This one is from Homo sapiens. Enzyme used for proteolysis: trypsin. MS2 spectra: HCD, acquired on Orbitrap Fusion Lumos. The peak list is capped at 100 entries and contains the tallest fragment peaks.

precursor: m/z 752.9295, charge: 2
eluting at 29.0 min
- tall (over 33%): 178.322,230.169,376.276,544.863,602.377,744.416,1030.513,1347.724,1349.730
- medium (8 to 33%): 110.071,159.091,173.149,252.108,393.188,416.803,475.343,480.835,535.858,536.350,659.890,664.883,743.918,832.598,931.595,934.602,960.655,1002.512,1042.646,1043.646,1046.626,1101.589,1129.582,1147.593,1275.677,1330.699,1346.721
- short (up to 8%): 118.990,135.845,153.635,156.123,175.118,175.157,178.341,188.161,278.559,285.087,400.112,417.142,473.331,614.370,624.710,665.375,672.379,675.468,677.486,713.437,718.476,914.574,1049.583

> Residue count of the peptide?
A total of 8 residues.

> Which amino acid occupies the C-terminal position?
Lysine, written K.

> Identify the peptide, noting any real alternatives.
1. WDDQQK[TMT6plex]VK[TMT6plex]	99%

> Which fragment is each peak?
[(376.276, "y1"), (475.343, "y2"), (832.598, "y3"), (960.655, "y4"), (480.835, "y4^2"), (544.863, "y5^2"), (602.377, "y6^2"), (659.890, "y7^2"), (417.142, "b3"), (1030.513, "b6"), (1129.582, "b7"), (536.350, "y5-NH3^2"), (1101.589, "a7"), (743.918, "parent-H2O^2"), (744.416, "parent-NH3^2"), (159.091, "W immonium"), (230.169, "whole tag")]

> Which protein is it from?
Poly [ADP-ribose] polymerase 1 (PARP1, P09874), residues 79 to 86.